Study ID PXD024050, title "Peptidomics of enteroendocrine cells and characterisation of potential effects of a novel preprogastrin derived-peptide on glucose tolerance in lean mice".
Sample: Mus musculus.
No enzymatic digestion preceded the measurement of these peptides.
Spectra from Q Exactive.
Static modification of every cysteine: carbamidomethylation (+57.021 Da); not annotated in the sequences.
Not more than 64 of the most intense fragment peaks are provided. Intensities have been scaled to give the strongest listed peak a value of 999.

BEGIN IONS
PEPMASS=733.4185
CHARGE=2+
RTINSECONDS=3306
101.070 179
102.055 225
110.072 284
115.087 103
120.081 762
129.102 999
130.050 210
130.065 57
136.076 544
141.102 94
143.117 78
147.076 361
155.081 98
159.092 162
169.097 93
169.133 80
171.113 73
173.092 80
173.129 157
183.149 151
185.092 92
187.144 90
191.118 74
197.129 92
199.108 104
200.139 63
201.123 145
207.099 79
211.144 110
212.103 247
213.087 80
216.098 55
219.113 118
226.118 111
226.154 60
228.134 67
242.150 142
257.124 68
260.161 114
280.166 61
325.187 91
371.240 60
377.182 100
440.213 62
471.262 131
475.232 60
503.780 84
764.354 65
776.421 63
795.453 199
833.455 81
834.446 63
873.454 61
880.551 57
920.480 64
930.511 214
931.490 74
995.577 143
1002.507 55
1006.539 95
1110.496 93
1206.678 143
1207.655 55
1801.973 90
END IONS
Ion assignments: 147.08 -> y1 +Q, 260.16 -> y2 +I, 471.26 -> y4 +PN, 201.12 -> b2 +LS, 880.55 -> b8, 995.58 -> b9 +D, 1206.68 -> b11 +PN, 130.05 -> y1-NH3, 242.15 -> y2-H2O, 280.17 -> b3-H2O, 173.13 -> a2, 101.07 -> imm(Q), 102.06 -> imm(E)
Candidates:
1. LSPLKLEVDPNIQ [fairly high, 90%]
Modified residues: none
Elemental formula: C66H112N16O21
Precursor mass error: +2.5 ppm
Matched intensity: 23%
Bond coverage: 5 of 12
Order not shown by the fragments: L1-S2, P3-V8, P10-N11